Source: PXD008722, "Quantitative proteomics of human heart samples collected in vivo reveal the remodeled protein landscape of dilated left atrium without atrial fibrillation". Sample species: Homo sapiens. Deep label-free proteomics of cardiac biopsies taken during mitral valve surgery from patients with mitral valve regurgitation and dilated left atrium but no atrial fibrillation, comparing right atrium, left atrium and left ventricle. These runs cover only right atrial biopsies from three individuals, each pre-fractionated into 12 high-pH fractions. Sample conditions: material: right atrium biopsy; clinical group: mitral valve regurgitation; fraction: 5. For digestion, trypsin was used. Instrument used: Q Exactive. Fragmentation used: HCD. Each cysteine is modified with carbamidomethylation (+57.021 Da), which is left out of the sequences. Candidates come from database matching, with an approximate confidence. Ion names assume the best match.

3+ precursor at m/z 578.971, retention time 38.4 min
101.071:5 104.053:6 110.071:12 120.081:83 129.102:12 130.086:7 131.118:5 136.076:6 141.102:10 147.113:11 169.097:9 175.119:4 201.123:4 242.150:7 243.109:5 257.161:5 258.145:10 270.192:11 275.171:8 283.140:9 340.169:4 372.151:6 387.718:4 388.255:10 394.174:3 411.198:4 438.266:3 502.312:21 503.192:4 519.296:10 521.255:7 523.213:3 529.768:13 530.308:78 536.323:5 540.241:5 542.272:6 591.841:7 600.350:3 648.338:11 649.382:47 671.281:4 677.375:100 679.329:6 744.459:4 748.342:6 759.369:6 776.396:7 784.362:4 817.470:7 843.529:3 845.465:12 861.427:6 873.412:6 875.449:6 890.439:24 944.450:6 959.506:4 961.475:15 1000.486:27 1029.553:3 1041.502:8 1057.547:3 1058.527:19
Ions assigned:
147.113  y1 +K
275.171  y2 +Q
388.255  y3 +L
519.296  y4 +M
648.338  y5 +E
776.396  y6 +Q
890.439  y7 +N
961.475  y8 +A
1058.527  y9 +P
529.768  y9^2
270.192  b2 +RI
530.308  b4 +PY
677.375  b5 +F
387.718  b6^2 +P
845.465  b7 +A
959.506  b8 +N
129.102  y1-H2O
130.086  y1-NH3
257.161  y2-H2O
258.145  y2-NH3
759.369  y6-NH3
873.412  y7-NH3
944.450  y8-NH3
1041.502  y9-NH3
521.255  y9-NH3^2
175.119  b3-H2O^2
502.312  a4
649.382  a5
817.470  a7
141.102  internal-PA-CO
169.097  internal-PA
242.150  internal-LQ
243.109  internal-NQ
283.140  internal-PAN
372.151  internal-NQE
411.198  internal-PANQ
503.192  internal-NQEM
540.241  internal-PANQE
671.281  internal-PANQEM
101.071  imm. Q
104.053  imm. M
120.081  imm. F
136.076  imm. Y
Best match: RIPYFPANQEMLQK
Reliability: 0.99
Close rivals: -
PTMs: none
Chemical formula: C79H123N21O21S
Calculated monoisotopic mass: 1733.8923 Da
Explained intensity: 84%
Bond coverage: 11 of 13
From protein: Adenylosuccinate synthetase isozyme 1 (ADSS1, Q8N142)
Measured neutral mass: 1733.891 Da
Order not shown by the fragments: R1-I2, P3-Y4